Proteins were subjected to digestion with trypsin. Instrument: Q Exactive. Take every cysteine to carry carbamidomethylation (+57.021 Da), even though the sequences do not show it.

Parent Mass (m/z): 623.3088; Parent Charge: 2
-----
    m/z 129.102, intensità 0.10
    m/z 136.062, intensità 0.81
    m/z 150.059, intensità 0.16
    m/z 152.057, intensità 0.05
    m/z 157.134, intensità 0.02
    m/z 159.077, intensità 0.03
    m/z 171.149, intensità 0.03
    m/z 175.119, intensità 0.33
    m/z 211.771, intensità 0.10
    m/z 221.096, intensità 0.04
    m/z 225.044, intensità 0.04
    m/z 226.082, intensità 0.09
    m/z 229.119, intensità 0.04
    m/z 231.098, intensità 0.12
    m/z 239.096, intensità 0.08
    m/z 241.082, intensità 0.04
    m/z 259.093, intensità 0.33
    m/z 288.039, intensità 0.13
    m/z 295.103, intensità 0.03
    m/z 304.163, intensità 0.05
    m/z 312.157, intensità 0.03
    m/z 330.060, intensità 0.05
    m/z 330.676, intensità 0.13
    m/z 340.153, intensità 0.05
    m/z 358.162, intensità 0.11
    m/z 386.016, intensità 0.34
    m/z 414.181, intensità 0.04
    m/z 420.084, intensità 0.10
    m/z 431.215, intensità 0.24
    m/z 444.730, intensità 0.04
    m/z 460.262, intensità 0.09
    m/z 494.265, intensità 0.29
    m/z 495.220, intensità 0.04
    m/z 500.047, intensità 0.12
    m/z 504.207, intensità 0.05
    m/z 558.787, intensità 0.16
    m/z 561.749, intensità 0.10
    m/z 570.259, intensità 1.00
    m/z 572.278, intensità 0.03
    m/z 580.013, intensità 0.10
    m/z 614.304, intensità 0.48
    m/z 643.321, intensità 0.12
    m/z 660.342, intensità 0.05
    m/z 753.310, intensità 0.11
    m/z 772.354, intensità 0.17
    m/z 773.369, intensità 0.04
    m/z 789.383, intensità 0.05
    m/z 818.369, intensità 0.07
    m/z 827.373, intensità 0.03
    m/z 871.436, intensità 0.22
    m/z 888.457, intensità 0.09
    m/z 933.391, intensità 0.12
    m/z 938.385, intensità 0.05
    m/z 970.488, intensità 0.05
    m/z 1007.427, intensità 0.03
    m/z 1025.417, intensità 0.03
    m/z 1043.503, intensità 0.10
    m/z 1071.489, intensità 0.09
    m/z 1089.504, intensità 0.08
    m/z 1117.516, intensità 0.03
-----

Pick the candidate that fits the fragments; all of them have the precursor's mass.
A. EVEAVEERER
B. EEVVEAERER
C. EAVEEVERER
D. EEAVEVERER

Best fit: B

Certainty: 0.99
Labelled peaks:
614.304	p-H2O^2+
175.119	y1
259.093	b2
494.265	y8^2+
871.436	y7-NH3
772.354	y6-NH3
558.787	y9^2+
330.676	y5^2+
231.098	a2
643.321	y5-NH3
358.162	b3
1043.503	a9
460.262	y3
888.457	y7
1071.489	b9
970.488	y8-NH3
660.342	y5
789.383	y6
340.153	b3-H2O
304.163	y2
444.730	y7^2+
241.082	b2-H2O
572.278	y4-NH3